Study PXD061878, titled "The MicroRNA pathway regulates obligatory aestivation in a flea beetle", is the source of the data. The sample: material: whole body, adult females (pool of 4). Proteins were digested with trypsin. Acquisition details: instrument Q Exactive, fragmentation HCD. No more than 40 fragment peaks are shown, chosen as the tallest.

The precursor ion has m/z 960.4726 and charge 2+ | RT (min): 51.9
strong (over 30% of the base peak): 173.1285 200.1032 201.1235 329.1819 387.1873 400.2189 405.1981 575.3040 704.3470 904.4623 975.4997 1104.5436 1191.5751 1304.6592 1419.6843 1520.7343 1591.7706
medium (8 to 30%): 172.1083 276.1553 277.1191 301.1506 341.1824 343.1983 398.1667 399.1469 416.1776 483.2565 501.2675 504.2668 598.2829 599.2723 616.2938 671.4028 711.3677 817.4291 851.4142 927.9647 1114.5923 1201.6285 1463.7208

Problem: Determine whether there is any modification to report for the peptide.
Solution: No, none.

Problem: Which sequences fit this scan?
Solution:
1) SIQATDLSEASIEAVEEK, 99%

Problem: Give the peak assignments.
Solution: 1191.5751 [y11], 329.1819 [b3], 173.1285 [a2], 1520.7343 [y14], 1419.6843 [y13], 975.4997 [y9], 1104.5436 [y10], 904.4623 [y8], 201.1235 [b2], 1591.7706 [y15], 575.3040 [y5], 704.3470 [y6], 400.2189 [b4], 1304.6592 [y12], 405.1981 [y3], 387.1873 [y3-H2O], 200.1032 [int QA], 504.2668 [y4], 851.4142 [y16-H2O(2+)], 598.2829 [b6-H2O], 416.1776 [int QATD], 817.4291 [y7], 616.2938 [b6], 276.1553 [y2], 599.2723 [b6-NH3], 501.2675 [b5], 483.2565 [b5-H2O], 711.3677 [b7-H2O], 172.1083 [int QA-CO], 301.1506 [int QAT]